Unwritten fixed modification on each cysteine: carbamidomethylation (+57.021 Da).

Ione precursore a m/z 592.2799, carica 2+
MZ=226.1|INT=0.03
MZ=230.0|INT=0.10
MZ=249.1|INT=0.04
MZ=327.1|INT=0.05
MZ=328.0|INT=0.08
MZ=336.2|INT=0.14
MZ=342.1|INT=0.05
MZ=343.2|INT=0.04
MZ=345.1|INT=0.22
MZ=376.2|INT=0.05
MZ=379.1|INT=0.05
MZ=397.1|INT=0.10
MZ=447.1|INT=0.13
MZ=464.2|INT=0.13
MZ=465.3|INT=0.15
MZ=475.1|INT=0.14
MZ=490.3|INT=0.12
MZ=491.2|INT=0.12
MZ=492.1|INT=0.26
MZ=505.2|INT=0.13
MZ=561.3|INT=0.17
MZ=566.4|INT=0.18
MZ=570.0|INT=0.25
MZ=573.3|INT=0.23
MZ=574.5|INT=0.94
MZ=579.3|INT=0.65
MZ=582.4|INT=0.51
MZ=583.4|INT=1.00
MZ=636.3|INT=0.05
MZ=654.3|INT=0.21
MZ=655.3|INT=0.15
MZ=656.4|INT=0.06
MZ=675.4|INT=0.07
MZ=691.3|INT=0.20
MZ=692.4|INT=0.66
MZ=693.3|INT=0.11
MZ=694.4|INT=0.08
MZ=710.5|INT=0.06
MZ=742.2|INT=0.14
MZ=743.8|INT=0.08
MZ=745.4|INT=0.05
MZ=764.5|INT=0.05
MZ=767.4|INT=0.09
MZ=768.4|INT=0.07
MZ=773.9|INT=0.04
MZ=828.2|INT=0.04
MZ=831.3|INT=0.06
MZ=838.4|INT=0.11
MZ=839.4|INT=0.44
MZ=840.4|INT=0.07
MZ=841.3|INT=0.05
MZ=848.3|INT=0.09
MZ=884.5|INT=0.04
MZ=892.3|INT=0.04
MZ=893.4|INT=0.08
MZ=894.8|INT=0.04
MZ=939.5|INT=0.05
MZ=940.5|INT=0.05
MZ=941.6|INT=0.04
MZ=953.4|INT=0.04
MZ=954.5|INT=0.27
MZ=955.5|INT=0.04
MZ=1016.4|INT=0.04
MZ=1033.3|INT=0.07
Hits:
1. DNDFINEGQK(+4): about even, 50%
2. DNDFLNEGQK(+4): about even, 50%
These differ only by I and L, which have the same mass.
Annotation (first sequence):
583.4 p-H2O++
692.4 y6
579.3 y5
839.4 y7
954.5 y8
492.1 b4
345.1 b3
561.3 y5-H2O
465.3 y4
336.2 y3
475.1 b4-NH3
464.2 a4
447.1 y4-H2O
693.3 y6 isotope
230.0 b2
848.3 b7
328.0 b3-NH3
1033.3 b9
840.4 y7 isotope
675.4 y6-NH3
831.3 b7-NH3
327.1 b3-H2O
955.5 y8 isotope
1016.4 b9-NH3

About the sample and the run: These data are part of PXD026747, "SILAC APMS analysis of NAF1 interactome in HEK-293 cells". Species: Homo sapiens. The sample: strain: Flp-In T-REx 293; material: cells; time: 3 h induction. Cleaved with trypsin. Mass spectrometer: LTQ Orbitrap Elite. Fragments were measured at unit resolution, so match them within 0.5 m/z.